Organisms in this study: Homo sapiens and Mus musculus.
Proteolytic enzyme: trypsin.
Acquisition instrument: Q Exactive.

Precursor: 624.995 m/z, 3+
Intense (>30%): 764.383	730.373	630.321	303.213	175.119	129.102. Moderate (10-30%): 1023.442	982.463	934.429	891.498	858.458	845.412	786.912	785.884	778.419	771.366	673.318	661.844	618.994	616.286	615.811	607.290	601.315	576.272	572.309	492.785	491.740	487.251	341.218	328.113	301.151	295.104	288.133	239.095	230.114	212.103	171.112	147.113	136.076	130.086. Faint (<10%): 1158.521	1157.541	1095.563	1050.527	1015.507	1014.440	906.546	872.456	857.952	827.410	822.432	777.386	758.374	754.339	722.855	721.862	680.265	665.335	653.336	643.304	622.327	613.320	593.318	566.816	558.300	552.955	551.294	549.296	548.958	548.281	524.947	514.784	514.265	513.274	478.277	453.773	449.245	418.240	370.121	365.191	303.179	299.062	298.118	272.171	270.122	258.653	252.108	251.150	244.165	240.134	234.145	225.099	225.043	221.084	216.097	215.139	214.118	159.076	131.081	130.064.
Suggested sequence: ASAALHNIIHSQPDDKR
Match confidence: 99%
Modified residues: none | Monoisotopic mass: 1871.9602 Da | Explained intensity: 52% | Measured neutral mass: 1871.963 Da | Order not fixed by the main ion series: P13-D14
Peak annotations: y1 175.12 | y2 303.21 | y3 418.24 | y5 630.32 | y6 758.37 | y7 845.41 | y8 982.46 | y8^2 491.74 | y9 1095.56 | y9^2 548.28 | y11^2 661.84 | y12^2 730.37 | y13^2 786.91 | y14^2 822.43 | y15^2 857.95 | y16^3 601.32 | b2 159.08 | b3 230.11 | b4 301.15 | b6 551.29 | b7 665.34 | b8 778.42 | b9 891.50 | b10^2 514.78 | b11^2 558.30 | b12^2 622.33 | b15^2 785.88 | y7-H2O 827.41 | y11-NH3^2 653.34 | y12-NH3^2 721.86 | b3-H2O 212.10 | b11-H2O^2 549.30 | b12-H2O^2 613.32 | a2 131.08 | p-H2O^3 618.99 | internal-SQ 216.10 | internal-HS 225.10 | internal-LH 251.15 | internal-HN 252.11 | internal-PDD 328.11 | internal-NII 341.22 | internal-LHN 365.19 | internal-LHNI 478.28 | y15^2+i 858.46